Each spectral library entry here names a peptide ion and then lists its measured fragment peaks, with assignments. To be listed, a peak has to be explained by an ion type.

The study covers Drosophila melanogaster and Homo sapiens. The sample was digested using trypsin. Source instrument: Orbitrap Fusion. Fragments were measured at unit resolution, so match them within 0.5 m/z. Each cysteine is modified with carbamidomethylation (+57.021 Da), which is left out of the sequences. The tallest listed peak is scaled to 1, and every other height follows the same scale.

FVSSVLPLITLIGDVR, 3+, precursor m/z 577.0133
	120.1 0.624 F immonium
	175.1 0.139 y1
	219.1 0.467 a2
	247.0 0.247 b2
	256.1 0.230 y2-H2O
	274.2 1.000 y2
	372.1 0.274 y3-NH3
	446.2 0.763 y4
	447.2 0.168 y4 13C
	559.3 0.590 y5
	773.3 0.550 y7
	774.2 0.200 y7 13C
	886.4 0.176 y8
Chance of being right: 99%

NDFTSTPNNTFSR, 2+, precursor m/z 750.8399
	120.1 0.315 F immonium
	175.1 0.066 y1
	202.1 0.096 a2
	212.1 0.035 b2-H2O
	230.0 0.422 b2
	244.1 0.030 y2-H2O
	262.1 0.052 y2
	349.1 0.028 a3
	359.2 0.057 b3-H2O
	360.1 0.065 b3-NH3
	377.1 0.397 b3
	378.1 0.045 b3 13C
	392.1 0.031 y3-NH3
	409.3 0.085 y3
	418.2 0.084 y7^2
	460.1 0.078 b4-H2O
	478.1 0.111 b4
	479.0 0.029 b4 13C
	510.2 0.061 y4
	624.2 0.039 y5
	648.2 0.043 b6-H2O
	666.3 0.029 b6
	738.3 0.029 y6
	817.3 0.029 y7-H2O
	818.3 0.077 y7-NH3
	819.3 0.030 y7-NH3 13C
	835.3 1.000 y7
	836.3 0.333 y7 13C
	936.4 0.246 y8
	937.4 0.085 y8 13C
	1023.3 0.468 y9
	1024.3 0.207 y9 13C
	1124.4 0.410 y10
	1125.4 0.193 y10 13C
Chance of being right: 99%